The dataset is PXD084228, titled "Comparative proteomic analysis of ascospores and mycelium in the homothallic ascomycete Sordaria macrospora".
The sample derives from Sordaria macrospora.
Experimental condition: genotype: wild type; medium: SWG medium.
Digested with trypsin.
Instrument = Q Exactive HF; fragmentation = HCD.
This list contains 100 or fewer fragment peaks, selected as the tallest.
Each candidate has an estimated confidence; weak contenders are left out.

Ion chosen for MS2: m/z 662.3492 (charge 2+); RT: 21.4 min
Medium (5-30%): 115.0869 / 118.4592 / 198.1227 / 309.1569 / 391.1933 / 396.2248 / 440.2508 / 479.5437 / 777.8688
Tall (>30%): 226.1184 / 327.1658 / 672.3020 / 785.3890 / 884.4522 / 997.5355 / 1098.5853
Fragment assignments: 198.1227 [a2], 226.1184 [b2], 309.1569 [b3-H2O], 327.1658 [b3], 391.1933 [y3], 440.2508 [b4], 672.3020 [y6], 785.3890 [y7], 884.4522 [y8], 997.5355 [y9], 1098.5853 [y10]
Peptide call: PQTLVISGHSER
Assignment confidence: 0.99
Modifications: none
Molecular formula: C56H94N18O19
Calculated monoisotopic mass: 1322.6943 Da
Error: -7.9 ppm
Cleavages seen: 6 of 11
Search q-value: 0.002
Cleavage: one end was not made by the enzyme